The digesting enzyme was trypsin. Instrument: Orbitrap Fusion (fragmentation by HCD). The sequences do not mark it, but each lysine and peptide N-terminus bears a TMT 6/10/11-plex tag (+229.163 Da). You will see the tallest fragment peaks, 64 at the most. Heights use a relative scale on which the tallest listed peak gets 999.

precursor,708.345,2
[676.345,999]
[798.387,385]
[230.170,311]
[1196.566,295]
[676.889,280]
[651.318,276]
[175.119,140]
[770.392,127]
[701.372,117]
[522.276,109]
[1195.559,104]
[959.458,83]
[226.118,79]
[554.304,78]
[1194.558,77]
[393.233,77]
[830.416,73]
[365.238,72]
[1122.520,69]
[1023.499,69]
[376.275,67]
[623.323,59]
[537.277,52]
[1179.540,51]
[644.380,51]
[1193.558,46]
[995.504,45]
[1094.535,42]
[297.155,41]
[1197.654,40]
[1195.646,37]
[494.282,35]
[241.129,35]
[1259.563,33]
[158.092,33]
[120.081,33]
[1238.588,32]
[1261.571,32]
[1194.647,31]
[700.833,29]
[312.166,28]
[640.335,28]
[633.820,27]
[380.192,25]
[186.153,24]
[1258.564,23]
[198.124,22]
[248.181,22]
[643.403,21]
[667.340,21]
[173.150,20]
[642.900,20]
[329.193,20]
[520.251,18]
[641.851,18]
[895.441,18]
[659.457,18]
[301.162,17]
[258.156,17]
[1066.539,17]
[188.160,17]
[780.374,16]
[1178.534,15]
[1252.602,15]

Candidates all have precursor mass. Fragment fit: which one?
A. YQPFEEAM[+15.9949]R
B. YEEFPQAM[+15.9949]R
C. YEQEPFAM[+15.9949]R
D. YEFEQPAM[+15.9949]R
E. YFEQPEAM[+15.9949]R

The peptide is YEEFPQAM[+15.9949]R (B). Compare the matched b and y ions: 4 for A, 8 for B, 5 for C, 6 for D and 4 for E.

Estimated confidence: 0.99
Explained peaks: 120.081 (imm. F), 158.092 (y1-17), 175.119 (y1), 230.170 (whole tag), 258.156 (y2-64), 297.155 (int. PQA), 329.193 (y3-64), 365.238 (a1), 393.233 (b1), 494.282 (a2), 522.276 (b2), 554.304 (y5-64), 623.323 (a3), 651.318 (b3), 676.345 (precursor-64^2), 701.372 (y6-64), 770.392 (a4), 780.374 (b4-18), 798.387 (b4), 830.416 (y7-64), 895.441 (b5), 959.458 (y8-64), 995.504 (a6), 1023.499 (b6), 1066.539 (a7), 1094.535 (b7)